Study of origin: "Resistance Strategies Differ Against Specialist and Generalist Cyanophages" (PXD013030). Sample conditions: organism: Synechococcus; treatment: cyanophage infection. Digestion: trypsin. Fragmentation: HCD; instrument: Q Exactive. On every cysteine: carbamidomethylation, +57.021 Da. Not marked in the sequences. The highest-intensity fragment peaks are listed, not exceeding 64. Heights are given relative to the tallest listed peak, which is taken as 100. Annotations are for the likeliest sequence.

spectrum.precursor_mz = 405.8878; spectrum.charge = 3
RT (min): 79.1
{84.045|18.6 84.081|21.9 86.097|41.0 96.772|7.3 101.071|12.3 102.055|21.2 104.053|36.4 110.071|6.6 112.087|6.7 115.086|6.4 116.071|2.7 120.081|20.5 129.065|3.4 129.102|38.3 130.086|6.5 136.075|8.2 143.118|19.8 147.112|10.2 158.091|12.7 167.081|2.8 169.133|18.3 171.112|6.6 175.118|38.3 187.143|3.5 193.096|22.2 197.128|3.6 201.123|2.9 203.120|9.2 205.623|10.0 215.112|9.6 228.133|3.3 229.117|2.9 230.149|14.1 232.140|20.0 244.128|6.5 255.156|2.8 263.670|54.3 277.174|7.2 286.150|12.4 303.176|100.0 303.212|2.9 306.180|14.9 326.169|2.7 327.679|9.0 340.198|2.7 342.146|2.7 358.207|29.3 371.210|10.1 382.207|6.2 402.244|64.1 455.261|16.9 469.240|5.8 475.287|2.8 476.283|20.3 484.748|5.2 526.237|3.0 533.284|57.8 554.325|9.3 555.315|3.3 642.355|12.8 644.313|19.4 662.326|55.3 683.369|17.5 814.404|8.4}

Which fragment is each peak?
175.118 [y1 +R], 232.140 [y2 +G], 303.176 [y3 +A], 402.244 [y4 +V], 533.284 [y5 +M], 662.326 [y6 +E], 230.149 [b2 +TK], 358.207 [b3 +Q], 455.261 [b4 +P], 228.133 [b4^2+], 554.325 [b5 +V], 683.369 [b6 +E], 814.404 [b7 +M], 158.091 [y1-NH3], 215.112 [y2-NH3], 286.150 [y3-NH3], 644.313 [y6-H2O], 484.748 [y9-H2O^2+], 340.198 [b3-H2O], 129.065 [int AG], 143.118 [int VA-CO], 169.133 [int PV-CO], 171.112 [int VA], 197.128 [int PV], 201.123 [int VE-CO], 229.117 [int VE], 326.169 [int PVE], 84.045 [imm(E-H2O)], 84.081 [imm(K-NH3)], 101.071 [imm(Q)], 102.055 [imm(E)], 104.053 [imm(M)], 112.087 [imm(R-NH3)]

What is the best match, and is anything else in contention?
  TKQPVEMVAGR (confident)

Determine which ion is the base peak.
Peak m/z 303.176 -> y3: the last 3 residues (AGR), charge 1+.